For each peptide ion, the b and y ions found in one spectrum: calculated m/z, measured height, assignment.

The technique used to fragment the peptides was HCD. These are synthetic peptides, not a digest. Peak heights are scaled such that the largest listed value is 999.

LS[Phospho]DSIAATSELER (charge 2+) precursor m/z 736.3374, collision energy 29
175.119	60	y1+
281.090	30	b2+
304.162	30	y2+
417.246	40	y3+
483.149	20	b4+
546.288	40	y4+
633.320	180	y5+
734.368	410	y6+
805.405	539	y7+
876.442	999	y8+
989.526	140	y9+
1076.558	100	y10+
1191.585	50	y11+

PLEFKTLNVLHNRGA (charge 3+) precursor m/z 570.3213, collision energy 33
211.144	430	b2+
277.643	270	y5++
334.185	130	y6++
340.187	240	b3+
417.220	340	y4+
440.741	60	y8++
487.255	50	b4+
497.283	90	y9++
521.800	80	b9++
547.807	130	y10++
554.279	999	y5+
611.854	320	y11++
667.363	619	y6+
685.389	539	y12++
716.398	40	b6+
749.910	609	y13++
766.432	220	y7+
806.452	430	y14++
880.475	330	y8+
943.525	70	b8+
993.559	180	y9+
1042.593	90	b9+
1094.607	240	y10+

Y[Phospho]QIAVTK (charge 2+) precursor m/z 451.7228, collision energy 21
147.113	200	y1+
248.160	689	y2+
330.208	30	y6++
347.229	300	y3+
372.096	939	b2+
418.266	949	y4+
485.180	280	b3+
531.350	999	y5+
556.217	220	b4+
655.285	150	b5+
659.409	70	y6+
756.333	50	b6+

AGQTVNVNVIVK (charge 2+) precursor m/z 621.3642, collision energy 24
129.066	100	b2+
147.113	150	y1+
246.181	160	y2+
257.124	310	b3+
358.172	270	b4+
359.265	190	y3+
457.241	190	b5+
458.334	50	y4+
493.306	20	y9++
557.335	170	y10++
571.283	40	b6+
572.377	260	y5+
585.846	40	y11++
670.352	60	b7+
671.445	170	y6+
784.395	10	b8+
785.488	999	y7+
883.463	60	b9+
884.556	410	y8+
985.604	509	y9+
996.547	40	b10+
1095.616	40	b11+

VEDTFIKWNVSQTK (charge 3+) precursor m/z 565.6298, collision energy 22
229.118	280	b2+
344.145	40	b3+
431.725	10	y7++
445.193	20	b4+
463.251	50	y4+
495.772	50	y8++
552.314	80	y9++
562.320	20	y5+
592.261	10	b5+
625.848	110	y10++
676.362	170	y6+
705.345	10	b6+
733.886	999	y12++
798.407	320	y13++
862.442	40	y7+
990.537	20	y8+